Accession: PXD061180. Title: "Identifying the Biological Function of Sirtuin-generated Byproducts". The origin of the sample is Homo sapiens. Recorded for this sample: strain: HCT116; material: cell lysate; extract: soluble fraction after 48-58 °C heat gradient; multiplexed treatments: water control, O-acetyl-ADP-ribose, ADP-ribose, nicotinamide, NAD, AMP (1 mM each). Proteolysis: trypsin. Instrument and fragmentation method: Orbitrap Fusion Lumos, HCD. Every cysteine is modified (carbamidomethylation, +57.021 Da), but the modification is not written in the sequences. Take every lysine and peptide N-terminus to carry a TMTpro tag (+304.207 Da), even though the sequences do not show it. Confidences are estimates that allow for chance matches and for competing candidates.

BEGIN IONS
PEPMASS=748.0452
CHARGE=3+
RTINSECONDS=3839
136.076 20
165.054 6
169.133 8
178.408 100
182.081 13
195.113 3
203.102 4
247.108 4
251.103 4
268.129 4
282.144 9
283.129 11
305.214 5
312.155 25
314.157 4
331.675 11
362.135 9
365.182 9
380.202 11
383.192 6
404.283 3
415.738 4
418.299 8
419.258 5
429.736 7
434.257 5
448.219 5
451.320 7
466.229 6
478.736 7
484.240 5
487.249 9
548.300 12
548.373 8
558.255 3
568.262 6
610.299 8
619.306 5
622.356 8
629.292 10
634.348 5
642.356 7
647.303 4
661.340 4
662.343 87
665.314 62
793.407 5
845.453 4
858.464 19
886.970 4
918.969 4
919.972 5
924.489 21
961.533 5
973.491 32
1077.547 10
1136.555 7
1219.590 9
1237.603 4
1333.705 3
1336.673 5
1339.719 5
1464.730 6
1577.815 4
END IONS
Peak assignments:
182.081,y(1)
283.129,y(2)
568.262,y(5)
665.314,y(6)
419.258,b(1)
548.300,b(2)
662.343,b(3)
858.464,b(5)
973.491,b(6)
1136.555,b(7)
1237.603,b(8)
1336.673,b(9)
1464.730,b(10)
1577.815,b(11)
647.303,y(6)-H2O
1219.590,b(8)-H2O
634.348,a(3)
195.113,int. PP
203.102,int. TT
282.144,int. PPS
312.155,int. PVD
383.192,int. PPST
484.240,int. PPSTT
136.076,immonium Y
305.214,tag ion
Interpretation: NENPVDYTVQIPPSTTY
ID confidence: very strong, 99%
Alternatives: none in contention
Modifications: only the fixed ones
Calculated monoisotopic mass: 2241.1126 Da
Precursor error: +0.5 ppm
Share of listed intensity explained: 51%
Cleavages seen: 13 of 16
Organism: Homo sapiens
Measured neutral mass: 2241.114 Da